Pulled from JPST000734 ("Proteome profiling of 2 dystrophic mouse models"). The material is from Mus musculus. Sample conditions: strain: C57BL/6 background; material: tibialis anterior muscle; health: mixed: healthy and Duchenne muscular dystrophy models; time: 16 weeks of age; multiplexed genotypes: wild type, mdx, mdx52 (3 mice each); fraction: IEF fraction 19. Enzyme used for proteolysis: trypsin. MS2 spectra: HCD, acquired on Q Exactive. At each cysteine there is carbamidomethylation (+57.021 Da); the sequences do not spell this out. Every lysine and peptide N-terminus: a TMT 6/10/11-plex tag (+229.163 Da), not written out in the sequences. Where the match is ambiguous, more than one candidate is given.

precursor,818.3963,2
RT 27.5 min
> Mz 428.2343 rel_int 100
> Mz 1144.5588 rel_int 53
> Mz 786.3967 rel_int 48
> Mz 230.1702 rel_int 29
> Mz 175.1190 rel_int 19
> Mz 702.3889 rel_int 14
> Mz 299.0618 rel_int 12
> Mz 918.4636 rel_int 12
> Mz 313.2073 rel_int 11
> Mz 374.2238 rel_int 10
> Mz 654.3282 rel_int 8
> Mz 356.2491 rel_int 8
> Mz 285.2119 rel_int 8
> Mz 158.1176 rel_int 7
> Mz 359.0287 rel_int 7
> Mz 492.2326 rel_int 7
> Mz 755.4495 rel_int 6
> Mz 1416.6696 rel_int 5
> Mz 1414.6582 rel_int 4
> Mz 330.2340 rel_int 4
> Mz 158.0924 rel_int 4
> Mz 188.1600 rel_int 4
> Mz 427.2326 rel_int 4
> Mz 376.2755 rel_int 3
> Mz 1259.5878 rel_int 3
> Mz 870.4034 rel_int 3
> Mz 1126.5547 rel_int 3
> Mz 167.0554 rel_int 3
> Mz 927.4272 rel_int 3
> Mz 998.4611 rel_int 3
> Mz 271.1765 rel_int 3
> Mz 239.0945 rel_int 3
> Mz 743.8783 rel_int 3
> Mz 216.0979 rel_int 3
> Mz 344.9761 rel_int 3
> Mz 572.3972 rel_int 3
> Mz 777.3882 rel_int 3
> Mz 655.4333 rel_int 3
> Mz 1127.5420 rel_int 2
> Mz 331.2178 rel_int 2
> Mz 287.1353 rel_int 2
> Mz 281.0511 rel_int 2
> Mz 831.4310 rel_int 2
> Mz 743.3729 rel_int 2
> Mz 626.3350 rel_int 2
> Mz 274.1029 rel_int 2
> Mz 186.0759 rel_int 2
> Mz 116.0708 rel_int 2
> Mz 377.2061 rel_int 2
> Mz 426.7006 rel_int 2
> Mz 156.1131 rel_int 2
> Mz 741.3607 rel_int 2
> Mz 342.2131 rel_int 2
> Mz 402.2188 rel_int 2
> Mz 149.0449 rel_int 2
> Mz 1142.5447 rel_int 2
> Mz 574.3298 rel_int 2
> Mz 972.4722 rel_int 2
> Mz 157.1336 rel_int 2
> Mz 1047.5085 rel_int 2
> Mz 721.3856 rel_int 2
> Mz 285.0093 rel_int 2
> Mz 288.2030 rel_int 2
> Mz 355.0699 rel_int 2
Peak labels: y1-NH3 = 158.0924; y1 = 175.1190; int. GAS = 216.0979; whole tag = 230.1702; y2-NH3 = 271.1765; int. SEG = 274.1029; int. ASQ = 287.1353; y2 = 288.2030; y3-NH3 = 342.2131; b1 = 377.2061; b2-CH4SO = 428.2343; b2 = 492.2326; y5 = 574.3298; b4-CH4SO = 654.3282; y7 = 702.3889; b5-CH4SO = 741.3607; precursor-CH4SO²⁺ = 786.3967; y8 = 831.4310; b6-CH4SO = 870.4034; y9 = 918.4636; b7-CH4SO = 927.4272; b8-CH4SO = 998.4611; y10 = 1047.5085; y11-H2O = 1126.5547; y11-NH3 = 1127.5420; y11 = 1144.5588; y12 = 1259.5878
Possible sequences:
- M[+15.9949]DPESEGASQALR (confidence 99%)
Mods: oxidation on M1
Formula: C63[13C]4H111N18[15N]O26S
Error: +0.5 ppm
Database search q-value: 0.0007
Protein match: Pre-B-cell leukemia transcription factor-interacting protein 1 (Pbxip1, Q3TVI8)
Position in protein: 30-42
Protein's organism: Mus musculus
Measured neutral mass: 1634.778 Da